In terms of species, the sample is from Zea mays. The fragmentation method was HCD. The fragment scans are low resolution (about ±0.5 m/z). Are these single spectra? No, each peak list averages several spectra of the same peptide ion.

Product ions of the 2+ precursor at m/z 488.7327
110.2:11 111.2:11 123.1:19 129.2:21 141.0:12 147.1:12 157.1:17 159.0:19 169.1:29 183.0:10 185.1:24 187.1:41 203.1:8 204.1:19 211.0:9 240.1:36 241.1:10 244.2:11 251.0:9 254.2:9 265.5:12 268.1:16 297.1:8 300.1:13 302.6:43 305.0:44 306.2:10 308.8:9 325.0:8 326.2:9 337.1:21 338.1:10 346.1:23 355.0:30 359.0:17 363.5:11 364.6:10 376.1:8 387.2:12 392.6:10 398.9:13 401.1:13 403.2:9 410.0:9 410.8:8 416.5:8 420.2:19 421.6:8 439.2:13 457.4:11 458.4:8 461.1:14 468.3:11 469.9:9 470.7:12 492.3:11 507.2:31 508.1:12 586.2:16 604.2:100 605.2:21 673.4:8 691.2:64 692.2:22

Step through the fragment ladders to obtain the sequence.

The precursor at m/z 488.7327, charge 2+, has a neutral mass of 975.451 Da.

y fragments, read from the C-terminus, starting with one water and one proton (19.018):
y1 147.1: +128.1 = K/Q
y2 204.1: +57.0 = G
y3 305.0: +100.9 = T
y4 420.2: +115.2 = D
y5 507.2: +87.0 = S
y6 604.2: +97.0 = P
y7 691.2: +87.0 = S
Final y -> MH+: 285.3 = perhaps E + R, or V + W (order unknown)

Sequence with mass gaps: [285.3]SPSDTG(K/Q).

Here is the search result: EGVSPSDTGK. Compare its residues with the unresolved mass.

285.3 = EGV (calculated 285.132)
Peptide mass: 975.451 Da (calculated).

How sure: confident
Fragment annotation: 147.1 y1, 159.0 a2, 187.1 b2, 204.1 y2, 268.1 b3-H2O, 302.6 y6²⁺, 305.0 y3, 355.0 b4-H2O, 403.2 y4-NH3, 420.2 y4, 507.2 y5, 508.1 y5+i, 586.2 y6-H2O, 604.2 y6, 605.2 y6+i, 691.2 y7, 692.2 y7+i